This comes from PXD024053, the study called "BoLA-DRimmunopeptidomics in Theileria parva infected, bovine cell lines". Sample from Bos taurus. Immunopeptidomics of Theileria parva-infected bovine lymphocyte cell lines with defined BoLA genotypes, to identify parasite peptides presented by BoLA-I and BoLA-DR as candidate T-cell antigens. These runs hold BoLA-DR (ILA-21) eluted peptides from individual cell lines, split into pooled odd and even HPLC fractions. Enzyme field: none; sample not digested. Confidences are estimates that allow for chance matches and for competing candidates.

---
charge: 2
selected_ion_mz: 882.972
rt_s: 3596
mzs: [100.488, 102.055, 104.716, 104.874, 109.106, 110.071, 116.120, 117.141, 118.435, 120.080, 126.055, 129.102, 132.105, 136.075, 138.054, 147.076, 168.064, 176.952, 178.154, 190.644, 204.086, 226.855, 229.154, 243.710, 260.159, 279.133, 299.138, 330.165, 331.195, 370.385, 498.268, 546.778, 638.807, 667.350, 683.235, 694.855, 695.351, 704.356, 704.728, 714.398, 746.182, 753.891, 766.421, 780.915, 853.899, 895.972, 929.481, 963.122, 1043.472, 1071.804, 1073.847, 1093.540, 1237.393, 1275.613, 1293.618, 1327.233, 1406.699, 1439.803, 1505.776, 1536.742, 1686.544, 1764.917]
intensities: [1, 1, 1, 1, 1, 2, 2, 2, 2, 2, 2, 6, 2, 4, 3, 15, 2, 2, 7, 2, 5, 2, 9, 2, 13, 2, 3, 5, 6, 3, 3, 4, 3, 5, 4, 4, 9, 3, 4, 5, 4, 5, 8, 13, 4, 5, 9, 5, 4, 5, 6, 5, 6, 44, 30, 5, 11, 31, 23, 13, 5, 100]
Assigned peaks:
147.076 y1 +Q
260.159 y2 +I
667.350 b7
766.421 b8 +V
929.481 b9 +Y
546.778 b10^2 +Y
1293.618 b12 +NS
1406.699 b13 +I
1505.776 b14 +V
1275.613 b12-H2O
638.807 b12-NH3^2
694.855 b13-H2O^2
1764.917 p
136.075 imm. Y
Best match: RAAPDGVVYYNSIVIQ (confidence 99%)
Modified residues: none; Molecular formula: C80H125N21O24; Bonds covered: 8 of 15; Measured neutral mass: 1763.929 Da